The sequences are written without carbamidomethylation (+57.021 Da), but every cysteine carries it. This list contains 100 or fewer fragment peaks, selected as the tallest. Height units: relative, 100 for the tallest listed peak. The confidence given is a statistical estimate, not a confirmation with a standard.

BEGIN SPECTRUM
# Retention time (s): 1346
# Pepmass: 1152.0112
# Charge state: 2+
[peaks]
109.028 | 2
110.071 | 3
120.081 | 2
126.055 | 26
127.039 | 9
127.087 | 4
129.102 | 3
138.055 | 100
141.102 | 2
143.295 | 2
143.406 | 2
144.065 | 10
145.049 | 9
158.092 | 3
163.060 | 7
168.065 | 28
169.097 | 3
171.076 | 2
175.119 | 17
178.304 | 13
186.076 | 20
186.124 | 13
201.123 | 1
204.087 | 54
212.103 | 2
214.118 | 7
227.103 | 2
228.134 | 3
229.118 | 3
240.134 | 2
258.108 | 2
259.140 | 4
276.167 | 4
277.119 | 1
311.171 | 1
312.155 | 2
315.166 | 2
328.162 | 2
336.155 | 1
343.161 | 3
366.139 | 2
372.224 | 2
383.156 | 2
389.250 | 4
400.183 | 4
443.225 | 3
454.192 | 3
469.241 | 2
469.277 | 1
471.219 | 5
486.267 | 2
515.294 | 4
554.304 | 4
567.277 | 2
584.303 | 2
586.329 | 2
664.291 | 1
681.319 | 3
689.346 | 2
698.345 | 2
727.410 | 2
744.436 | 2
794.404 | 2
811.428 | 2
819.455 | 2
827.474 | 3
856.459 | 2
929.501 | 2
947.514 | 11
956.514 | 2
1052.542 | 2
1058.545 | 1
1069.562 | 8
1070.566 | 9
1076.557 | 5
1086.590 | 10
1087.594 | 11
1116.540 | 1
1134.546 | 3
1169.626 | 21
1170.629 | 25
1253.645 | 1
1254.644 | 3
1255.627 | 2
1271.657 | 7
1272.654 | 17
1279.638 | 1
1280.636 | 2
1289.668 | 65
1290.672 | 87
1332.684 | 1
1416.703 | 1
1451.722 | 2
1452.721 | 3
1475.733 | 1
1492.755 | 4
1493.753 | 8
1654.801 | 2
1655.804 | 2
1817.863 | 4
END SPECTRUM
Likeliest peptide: NVEGALN[Glycan:HexNAc2Hex5]LTR
Match confidence: 90%
Modifications: an N-glycan of composition HexNAc2Hex5 on N7 | Elemental formula: C91H155N17O51 | Mass error: +0.9 ppm | Share of listed intensity explained: 65% | Cleavages seen: 8 of 9 | Protein: Laminin subunit beta-1 (O3P69_007682, A0AAW0UY27) | Location: 1682-1691 | Organism: Scylla paramamosain | Observed mass: 2302.008 Da
Assigned peaks: 175.119: y1, 276.167: y2, 389.250: y3, 744.436: y7, 214.118: b2, 343.161: b3, 400.183: b4, 471.219: b5, 584.303: b6, 698.345: b7, 811.428: b8, 158.092: y1-NH3, 259.140: y2-NH3, 372.224: y3-NH3, 486.267: y4-NH3, 727.410: y7-NH3, 856.459: y8-NH3, 383.156: b4-NH3, 454.192: b5-NH3, 567.277: b6-NH3, 681.319: b7-NH3, 794.404: b8-NH3, 186.124: a2, 315.166: a3, 443.225: a5, 138.055: HexNAc fragment, 144.065: HexNAc fragment, 168.065: HexNAc-2H2O, 186.076: HexNAc-H2O, 204.087: HexNAc, 366.139: HexHexNAc, 1086.590: Y0, 1289.668: Y1, 1492.755: Y2, 1654.801: Y3, 201.123: internal VE-CO, 228.134: internal LN, 229.118: internal VE, 258.108: internal EGA, 1087.594: Y0 isotope, 1290.672: Y1 isotope, 1655.804: Y3 isotope

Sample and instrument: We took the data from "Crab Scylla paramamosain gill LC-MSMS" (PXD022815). Organism: Scylla paramamosain. The digesting enzyme was trypsin. The instrument in this experiment was Orbitrap Fusion Lumos; ions were fragmented by HCD.